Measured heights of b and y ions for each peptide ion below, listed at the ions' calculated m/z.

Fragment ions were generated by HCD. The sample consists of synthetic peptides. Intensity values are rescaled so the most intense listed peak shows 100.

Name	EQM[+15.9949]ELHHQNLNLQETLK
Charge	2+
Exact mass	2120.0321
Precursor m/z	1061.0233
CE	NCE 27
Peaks
260.20;15 <y_2>
361.24;70 <y_3>
490.29;49 <y_4>
534.19;20 <b_4>
618.35;31 <y_5>
647.27;20 <b_5>
695.81;21 <b_11++>
731.43;18 <y_6>
737.89;47 <y_12++>
752.35;20 <b_12++>
784.33;54 <b_6>
816.38;18 <b_13++>
845.47;30 <y_7>
880.90;51 <b_14++>
931.43;20 <b_15++>
932.47;34 <y_15++>
987.97;66 <b_16++>
996.50;29 <y_16++>
1049.45;17 <b_8>
1072.60;30 <y_9>
1163.49;32 <b_9>
1200.66;61 <y_10>
1337.72;100 <y_11>
1474.78;46 <y_12>
1587.86;19 <y_13>
$$$$

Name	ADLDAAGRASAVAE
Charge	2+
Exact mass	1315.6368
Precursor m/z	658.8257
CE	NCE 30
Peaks
148.06;50 <y_1>
187.07;15 <b_2>
219.10;100 <y_2>
300.16;13 <b_3>
318.17;6 <y_3>
385.69;6 <b_8++>
415.18;17 <b_4>
421.21;6 <b_9++>
464.73;12 <b_10++>
486.22;12 <b_5>
500.25;15 <b_11++>
509.25;10 <y_11++>
549.78;4 <b_12++>
557.26;10 <b_6>
585.30;6 <b_13++>
760.39;37 <y_8>
770.38;8 <b_8>
831.43;35 <y_9>
841.42;6 <b_9>
902.47;35 <y_10>
928.45;17 <b_10>
999.49;88 <b_11>
1017.50;35 <y_11>
1098.55;77 <b_12>
1130.58;4 <y_12>
1169.59;15 <b_13>
$$$$

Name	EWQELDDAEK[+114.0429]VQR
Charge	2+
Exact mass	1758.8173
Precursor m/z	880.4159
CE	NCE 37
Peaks
175.12;35 <y_1>
303.18;27 <y_2>
316.13;18 <b_2>
402.25;21 <y_3>
444.19;14 <b_3>
644.38;45 <y_4>
773.43;24 <y_5>
844.46;91 <y_6>
959.49;84 <y_7>
1074.52;100 <y_8>
1187.60;81 <y_9>
1316.64;70 <y_10>
1444.70;20 <y_11>
$$$$

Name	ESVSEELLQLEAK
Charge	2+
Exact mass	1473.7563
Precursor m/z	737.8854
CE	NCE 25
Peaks
147.11;13 <y_1>
217.08;38 <b_2>
218.15;37 <y_2>
316.15;16 <b_3>
347.19;31 <y_3>
403.18;9 <b_4>
460.28;45 <y_4>
532.22;5 <b_5>
536.80;2 <y_9++>
580.31;7 <y_10++>
588.34;58 <y_5>
629.85;10 <y_11++>
661.27;7 <b_6>
673.36;1 <y_12++>
701.42;77 <y_6>
774.35;8 <b_7>
814.50;56 <y_7>
887.44;5 <b_8>
943.55;68 <y_8>
1015.49;5 <b_9>
1072.59;41 <y_9>
1128.58;5 <b_10>
1159.62;100 <y_10>
1257.62;2 <b_11>
1258.69;13 <y_11>
1345.72;2 <y_12>
$$$$

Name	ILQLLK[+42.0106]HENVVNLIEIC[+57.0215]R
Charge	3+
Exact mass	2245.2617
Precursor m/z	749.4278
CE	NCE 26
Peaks
175.12;3 <y_1>
227.18;20 <b_2>
335.15;5 <y_2>
355.23;21 <b_3>
448.23;17 <y_3>
468.32;5 <b_4>
566.33;43 <b_9++>
577.28;54 <y_4>
615.86;100 <b_10++>
665.40;10 <b_11++>
690.36;80 <y_5>
722.42;21 <b_12++>
748.39;6 <y_12++>
778.96;48 <b_13++>
803.44;37 <y_6>
833.44;13 <y_13++>
889.98;20 <y_14++>
917.49;99 <y_7>
946.52;36 <y_15++>
1010.55;30 <y_16++>
1016.56;37 <y_8>
1067.10;7 <y_17++>
1131.65;19 <b_9>
1230.72;37 <b_10>
1329.79;10 <b_11>
$$$$

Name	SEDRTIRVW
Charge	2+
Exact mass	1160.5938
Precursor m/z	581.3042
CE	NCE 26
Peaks
205.10;19 <y_1>
217.08;6 <b_2>
304.17;5 <y_2>
415.75;47 <y_6++>
429.73;20 <b_7++>
460.27;6 <y_3>
473.27;100 <y_7++>
479.26;14 <b_8++>
674.40;6 <y_5>
702.34;3 <b_6>
$$$$

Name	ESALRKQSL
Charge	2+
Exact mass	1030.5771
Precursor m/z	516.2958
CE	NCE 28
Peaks
219.13;40 <y_2>
407.23;60 <b_7++>
408.26;40 <y_7++>
450.75;100 <b_8++>
451.77;100 <y_8++>
631.39;40 <y_5>
685.40;40 <b_6>
744.47;40 <y_6>
813.46;40 <b_7>
815.51;40 <y_7>
$$$$

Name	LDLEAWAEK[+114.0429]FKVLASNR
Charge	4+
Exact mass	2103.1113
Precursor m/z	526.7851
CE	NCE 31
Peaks
175.12;3 <y_1>
229.12;42 <b_2>
280.66;2 <y_5++>
289.16;2 <y_2>
342.20;4 <b_3>
376.19;12 <y_3>
394.24;1 <y_7++>
447.23;30 <y_4>
459.59;4 <y_11+++>
467.78;6 <y_8++>
471.24;4 <b_4>
521.62;4 <y_12+++>
542.28;7 <b_5>
545.30;1 <y_13+++>
560.32;30 <y_5>
588.31;4 <y_14+++>
588.85;25 <y_9++>
626.01;5 <y_15+++>
653.37;44 <y_10++>
659.38;18 <y_6>
664.35;2 <y_16+++>
688.89;100 <y_11++>
728.36;4 <b_6>
772.91;2 <b_12++>
781.93;48 <y_12++>
787.48;7 <y_7>
799.40;2 <b_7>
817.44;72 <y_13++>
881.97;30 <y_14++>
934.55;6 <y_8>
$$$$

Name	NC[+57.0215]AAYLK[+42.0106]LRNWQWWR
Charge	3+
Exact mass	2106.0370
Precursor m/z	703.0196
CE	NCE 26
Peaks
175.12;1 <y_1>
275.08;21 <b_2>
346.12;10 <b_3>
417.16;4 <b_4>
566.28;2 <y_7++>
622.83;5 <y_8++>
707.88;10 <y_9++>
764.42;25 <y_10++>
845.95;42 <y_11++>
881.47;69 <y_12++>
916.99;100 <y_13++>
975.46;2 <y_6>
997.00;4 <y_14++>
$$$$